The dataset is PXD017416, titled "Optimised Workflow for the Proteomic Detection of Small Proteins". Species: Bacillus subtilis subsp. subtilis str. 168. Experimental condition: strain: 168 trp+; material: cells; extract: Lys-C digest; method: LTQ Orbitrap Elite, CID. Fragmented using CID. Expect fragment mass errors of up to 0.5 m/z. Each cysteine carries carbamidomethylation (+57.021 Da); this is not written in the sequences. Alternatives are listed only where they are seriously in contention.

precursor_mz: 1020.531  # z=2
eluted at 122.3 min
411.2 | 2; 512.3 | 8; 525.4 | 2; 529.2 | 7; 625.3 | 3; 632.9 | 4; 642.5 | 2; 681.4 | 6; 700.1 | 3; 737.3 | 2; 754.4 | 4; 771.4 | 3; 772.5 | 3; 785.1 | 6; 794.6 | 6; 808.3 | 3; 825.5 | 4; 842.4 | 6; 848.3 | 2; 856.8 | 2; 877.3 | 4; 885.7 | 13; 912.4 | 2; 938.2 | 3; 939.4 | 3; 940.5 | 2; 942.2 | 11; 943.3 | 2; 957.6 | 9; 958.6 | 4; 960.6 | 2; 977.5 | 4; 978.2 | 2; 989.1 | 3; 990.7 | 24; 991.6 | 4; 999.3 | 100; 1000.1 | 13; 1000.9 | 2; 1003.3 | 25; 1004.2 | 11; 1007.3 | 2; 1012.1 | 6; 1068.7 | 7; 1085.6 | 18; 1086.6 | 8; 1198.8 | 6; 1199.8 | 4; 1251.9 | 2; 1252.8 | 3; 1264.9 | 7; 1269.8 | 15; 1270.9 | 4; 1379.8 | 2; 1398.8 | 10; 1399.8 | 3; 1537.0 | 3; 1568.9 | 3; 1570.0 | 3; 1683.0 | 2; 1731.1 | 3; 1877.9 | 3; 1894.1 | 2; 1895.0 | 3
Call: [+43.0058]-NISNGLEAIQYLRNTYK
Assignment confidence: favoured
Not ruled out: none
Interpreted peaks:
ion	m/z
y8	1085.6
y10	1269.8
y15++	885.7
y16++	942.2
y11	1398.8
y7	957.6
y8 M+1	1086.6
b5-NH3	512.3
b5	529.2
y8-NH3	1068.7
b8	842.4
y9	1198.8
y13++	785.1
y5	681.4
y6	794.6
y7 M+1	958.6
y10 M+1	1270.9
b7-NH3	754.4
b8-NH3	825.5
y9 M+1	1199.8
y11 M+1	1399.8
b6-NH3	625.3
b16 M+1	1895.0
y10-NH3	1252.8
y13	1568.9
y13 M+1	1570.0
b7	771.4
y11++	700.1
y14	1683.0
b6	642.5
y4	525.4
b16	1894.1
y3	411.2